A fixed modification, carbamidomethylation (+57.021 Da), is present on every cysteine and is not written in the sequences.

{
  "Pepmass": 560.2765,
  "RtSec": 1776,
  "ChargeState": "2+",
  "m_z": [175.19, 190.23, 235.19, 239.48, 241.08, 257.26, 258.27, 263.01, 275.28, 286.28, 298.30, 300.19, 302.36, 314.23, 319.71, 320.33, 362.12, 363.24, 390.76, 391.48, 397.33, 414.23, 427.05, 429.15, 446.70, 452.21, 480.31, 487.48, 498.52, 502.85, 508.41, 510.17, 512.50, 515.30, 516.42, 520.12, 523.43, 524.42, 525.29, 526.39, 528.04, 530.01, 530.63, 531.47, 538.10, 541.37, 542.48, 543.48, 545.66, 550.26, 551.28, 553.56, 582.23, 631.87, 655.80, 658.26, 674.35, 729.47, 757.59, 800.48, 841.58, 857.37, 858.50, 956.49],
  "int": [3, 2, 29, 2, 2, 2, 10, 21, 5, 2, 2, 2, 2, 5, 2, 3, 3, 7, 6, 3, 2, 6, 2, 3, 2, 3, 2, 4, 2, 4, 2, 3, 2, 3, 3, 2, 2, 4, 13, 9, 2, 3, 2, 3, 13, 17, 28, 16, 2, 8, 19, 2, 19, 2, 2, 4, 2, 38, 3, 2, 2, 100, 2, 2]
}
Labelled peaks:
362.12	y4
525.29	y5
582.23	y6
729.47	y7
800.48	y8
857.37	y9
429.15	y9^2
263.01	b2
538.10	b5
235.19	a2
363.24	a4
510.17	a5
551.28	p-18^2
858.50	y9 iso1
Peptide: YVGAFGYTGGK, probability 0.99
Monoisotopic mass: 1118.5397 Da; Precursor mass error: -1.1 ppm; Bonds covered: 6 of 10; Measured neutral mass: 1118.538 Da; Cleavage: one end was not made by the enzyme

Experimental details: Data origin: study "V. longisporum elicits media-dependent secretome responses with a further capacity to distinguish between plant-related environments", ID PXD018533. Species: Verticillium longisporum. Sample conditions: strain: Vl43; material: culture supernatant (exoproteome); medium: simulated xylem medium; time: 4 days in test medium after 4 days pre-culture. Protease used: trypsin. MS/MS on LTQ Orbitrap Velos, fragmentation by CID. Fragment masses are of low resolution, good to about 0.5 m/z.